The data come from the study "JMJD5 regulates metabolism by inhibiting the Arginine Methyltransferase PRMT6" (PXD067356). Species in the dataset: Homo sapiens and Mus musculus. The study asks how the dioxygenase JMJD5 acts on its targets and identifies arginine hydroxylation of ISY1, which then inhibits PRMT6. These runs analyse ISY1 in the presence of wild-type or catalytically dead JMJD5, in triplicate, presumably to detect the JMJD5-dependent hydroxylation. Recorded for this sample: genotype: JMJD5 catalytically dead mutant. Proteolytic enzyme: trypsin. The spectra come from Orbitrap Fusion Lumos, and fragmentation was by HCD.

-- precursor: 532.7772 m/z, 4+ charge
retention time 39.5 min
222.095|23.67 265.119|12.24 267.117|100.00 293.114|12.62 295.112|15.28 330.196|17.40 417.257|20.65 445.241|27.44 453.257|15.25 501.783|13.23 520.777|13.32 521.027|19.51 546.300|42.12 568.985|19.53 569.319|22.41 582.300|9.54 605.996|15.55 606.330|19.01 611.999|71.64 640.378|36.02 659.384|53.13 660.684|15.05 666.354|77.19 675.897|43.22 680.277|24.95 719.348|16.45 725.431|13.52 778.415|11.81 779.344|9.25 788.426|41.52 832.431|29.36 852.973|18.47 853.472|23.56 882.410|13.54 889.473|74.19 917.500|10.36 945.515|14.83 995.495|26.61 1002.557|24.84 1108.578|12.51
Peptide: MYEAYRQALLTELENRK
Certainty: confident
Monoisotopic mass: 2127.0783 Da
Intensity explained: 65%
Protein's organism: Homo sapiens
Fragment assignments: y3+ (417.257), y4+ (546.300), y5+ (659.384), y5++ (330.196), y6+ (788.426), y7+ (889.473), y7++ (445.241), y8+ (1002.557), y8++ (501.783), y14++ (852.973), y14+++ (568.985), y15++ (917.500), y15+++ (611.999), y16+++ (666.354), b2+ (295.112), a2+ (267.117), int(YE-CO) (265.119), int(YE) (293.114), y14+++ iso1 (569.319), y14++ iso1 (853.472)